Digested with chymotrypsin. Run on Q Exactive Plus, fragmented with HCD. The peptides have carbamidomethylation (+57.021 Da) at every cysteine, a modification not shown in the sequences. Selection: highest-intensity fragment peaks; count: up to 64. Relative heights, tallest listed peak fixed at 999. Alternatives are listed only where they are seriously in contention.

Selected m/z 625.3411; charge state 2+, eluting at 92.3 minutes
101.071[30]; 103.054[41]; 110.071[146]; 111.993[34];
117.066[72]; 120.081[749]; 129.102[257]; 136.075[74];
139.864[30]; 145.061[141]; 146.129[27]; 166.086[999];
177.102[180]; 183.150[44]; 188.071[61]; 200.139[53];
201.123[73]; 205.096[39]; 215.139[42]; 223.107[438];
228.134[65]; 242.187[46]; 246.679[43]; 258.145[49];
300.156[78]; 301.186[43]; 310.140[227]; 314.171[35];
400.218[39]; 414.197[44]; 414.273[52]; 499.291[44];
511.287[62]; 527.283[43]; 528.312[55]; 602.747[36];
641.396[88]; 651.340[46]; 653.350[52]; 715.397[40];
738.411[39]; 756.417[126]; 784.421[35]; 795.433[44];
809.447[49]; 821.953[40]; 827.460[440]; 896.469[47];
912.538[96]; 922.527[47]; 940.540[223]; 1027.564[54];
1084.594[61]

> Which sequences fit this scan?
{"KATINIDAISGF": 0.99}

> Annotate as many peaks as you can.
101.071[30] n/a; 103.054[41] n/a; 110.071[146] n/a; 111.993[34] n/a;
117.066[72] int. SG-28; 120.081[749] F immonium; 129.102[257] n/a; 136.075[74] n/a;
139.864[30] n/a; 145.061[141] int. SG; 146.129[27] n/a; 166.086[999] y1;
177.102[180] n/a; 183.150[44] n/a; 188.071[61] n/a; 200.139[53] b2;
201.123[73] int. IS; 205.096[39] y2-18; 215.139[42] int. TI; 223.107[438] y2;
228.134[65] int. IN; 242.187[46] n/a; 246.679[43] n/a; 258.145[49] int. ISG;
300.156[78] int. IDA; 301.186[43] b3; 310.140[227] y3; 314.171[35] n/a;
400.218[39] int. ATIN; 414.197[44] int. NIDA; 414.273[52] b4; 499.291[44] n/a;
511.287[62] b5-17; 527.283[43] n/a; 528.312[55] b5; 602.747[36] n/a;
641.396[88] b6; 651.340[46] n/a; 653.350[52] n/a; 715.397[40] n/a;
738.411[39] b7-18; 756.417[126] b7; 784.421[35] n/a; 795.433[44] n/a;
809.447[49] b8-18; 821.953[40] n/a; 827.460[440] b8; 896.469[47] n/a;
912.538[96] n/a; 922.527[47] b9-18; 940.540[223] b9; 1027.564[54] b10;
1084.594[61] b11

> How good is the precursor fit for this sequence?
The calculated m/z is 625.3430, so the error is -3.0 ppm.

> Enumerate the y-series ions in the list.
y1, y2 and y3.

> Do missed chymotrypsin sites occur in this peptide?
No site was missed.